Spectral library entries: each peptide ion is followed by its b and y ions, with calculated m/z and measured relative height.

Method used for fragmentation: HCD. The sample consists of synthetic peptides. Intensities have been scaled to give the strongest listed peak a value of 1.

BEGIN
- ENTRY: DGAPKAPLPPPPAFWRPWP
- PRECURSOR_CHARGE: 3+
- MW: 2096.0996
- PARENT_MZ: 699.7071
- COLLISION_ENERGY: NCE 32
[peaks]
- 116.0706 | 0.08 [y1]
- 173.0557 | 0.09 [b2]
- 244.0928 | 0.09 [b3]
- 319.1689 | 0.14 [b7^2+]
- 341.1456 | 0.02 [b4]
- 375.7109 | 0.05 [b8^2+]
- 399.2027 | 0.02 [y3]
- 424.2372 | 0.18 [b9^2+]
- 469.2405 | 0.02 [b5]
- 472.7636 | 0.02 [b10^2+]
- 521.2900 | 0.01 [b11^2+]
- 528.7744 | 0.09 [y8^2+]
- 540.2776 | 0.17 [b6]
- 555.3038 | 0.02 [y4]
- 577.3007 | 0.46 [y9^2+]
- 625.8271 | 0.26 [y10^2+]
- 637.3304 | 0.08 [b7]
- 674.3535 | 0.31 [y11^2+]
- 741.3831 | 0.04 [y5]
- 750.4145 | 1.00 [b8]
- 847.4672 | 0.02 [b9]
- 888.4515 | 0.04 [y6]
- 959.4886 | 0.06 [y7]
- 1056.5414 | 0.35 [y8]
- 1153.5941 | 0.33 [y9]
- 1250.6470 | 0.14 [y10]
- 1347.6997 | 0.01 [y11]
END

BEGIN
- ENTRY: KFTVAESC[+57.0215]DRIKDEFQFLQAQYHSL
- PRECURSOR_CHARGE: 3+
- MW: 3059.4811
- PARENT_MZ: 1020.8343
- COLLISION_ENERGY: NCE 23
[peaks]
- 110.0706 | 0.13 [immonium H]
- 276.1707 | 0.33 [b2]
- 356.1928 | 0.99 [y3]
- 377.2183 | 0.17 [b3]
- 476.2867 | 0.28 [b4]
- 519.2562 | 0.36 [y4]
- 547.3239 | 0.24 [b5]
- 647.3148 | 0.34 [y5]
- 676.3665 | 0.21 [b6]
- 718.3519 | 0.98 [y6]
- 718.3718 | 0.98 [b12^2+]
- 775.8852 | 0.96 [b13^2+]
- 840.4065 | 0.54 [b14^2+]
- 846.4105 | 0.43 [y7]
- 913.9407 | 0.75 [b15^2+]
- 959.4945 | 0.40 [y8]
- 977.9700 | 0.60 [b16^2+]
- 1012.0234 | 1.00 [y16^2+]
- 1038.4561 | 0.26 [b9]
- 1051.5043 | 0.75 [b17^2+]
- 1106.5629 | 0.48 [y9]
- 1108.0463 | 0.98 [b18^2+]
- 1172.0756 | 0.43 [b19^2+]
- 1193.0682 | 0.27 [y19^2+]
- 1207.5941 | 0.34 [b20^2+]
- 1257.5895 | 0.29 [y20^2+]
- 1271.6234 | 0.33 [b21^2+]
- 1293.1082 | 0.56 [y21^2+]
- 1342.6423 | 0.38 [y22^2+]
- 1353.1550 | 0.62 [b22^2+]
- 1393.1661 | 0.65 [y23^2+]
END

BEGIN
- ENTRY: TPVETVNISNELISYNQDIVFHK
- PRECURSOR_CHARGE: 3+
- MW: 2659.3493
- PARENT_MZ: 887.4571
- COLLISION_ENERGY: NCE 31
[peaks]
- 147.1128 | 0.12 [y1]
- 199.1077 | 0.16 [b2]
- 284.1717 | 0.31 [y2]
- 298.1761 | 0.14 [b3]
- 427.2187 | 0.19 [b4]
- 431.2401 | 0.46 [y3]
- 500.7642 | 0.04 [y8^2+]
- 528.2664 | 0.16 [b5]
- 530.3085 | 0.32 [y4]
- 582.2958 | 0.05 [y9^2+]
- 625.8118 | 0.10 [y10^2+]
- 627.3348 | 0.17 [b6]
- 643.3926 | 0.20 [y5]
- 682.3539 | 0.04 [y11^2+]
- 741.3777 | 0.52 [b7]
- 758.4196 | 0.19 [y6]
- 854.4618 | 0.43 [b8]
- 886.4781 | 0.14 [y7]
- 941.4938 | 0.14 [b9]
- 1000.5211 | 0.38 [y8]
- 1055.5367 | 0.10 [b10]
- 1163.5844 | 0.30 [y9]
- 1184.5793 | 0.50 [b11]
- 1250.6165 | 1.00 [y10]
- 1297.6635 | 0.11 [b12]
- 1363.7004 | 0.43 [y11]
- 1476.7845 | 0.09 [y12]
- 1605.8271 | 0.03 [y13]
- 1719.8701 | 0.03 [y14]
- 1919.9862 | 0.03 [y16]
END

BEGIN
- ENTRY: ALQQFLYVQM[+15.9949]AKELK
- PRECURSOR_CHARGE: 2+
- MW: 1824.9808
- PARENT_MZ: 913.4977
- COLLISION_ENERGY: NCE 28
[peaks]
- 147.1128 | 0.20 [y1]
- 185.1284 | 0.21 [b2]
- 260.1969 | 0.29 [y2]
- 313.1870 | 0.37 [b3]
- 389.2395 | 0.19 [y3]
- 441.2456 | 0.34 [b4]
- 693.3785 | 0.08 [y11^2+]
- 701.3981 | 0.28 [b6]
- 735.4069 | 0.21 [y6]
- 757.4078 | 0.17 [y12^2+]
- 783.9029 | 0.06 [b13^2+]
- 821.4371 | 0.47 [y13^2+]
- 863.4655 | 0.44 [y7]
- 864.4614 | 0.35 [b7]
- 877.9791 | 0.08 [y14^2+]
- 962.5339 | 0.48 [y8]
- 963.5298 | 0.32 [b8]
- 1091.5884 | 0.02 [b9]
- 1125.5973 | 1.00 [y9]
- 1238.6813 | 0.77 [y10]
- 1309.6609 | 0.03 [b11]
- 1385.7498 | 0.47 [y11]
- 1513.8083 | 0.19 [y12]
- 1566.7985 | 0.03 [b13]
END

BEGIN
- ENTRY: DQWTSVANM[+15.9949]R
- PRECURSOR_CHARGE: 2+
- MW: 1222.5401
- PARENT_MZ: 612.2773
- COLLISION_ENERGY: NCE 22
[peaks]
- 175.1190 | 0.05 [y1]
- 244.0928 | 0.95 [b2]
- 322.1544 | 0.03 [y2]
- 430.1721 | 0.33 [b3]
- 436.1973 | 0.19 [y3]
- 490.7346 | 0.46 [y8^2+]
- 507.2344 | 1.00 [y4]
- 531.2198 | 0.22 [b4]
- 554.7639 | 0.03 [y9^2+]
- 606.3028 | 0.41 [y5]
- 693.3348 | 0.71 [y6]
- 717.3203 | 0.17 [b6]
- 788.3574 | 0.07 [b7]
- 794.3825 | 0.84 [y7]
- 980.4619 | 0.84 [y8]
END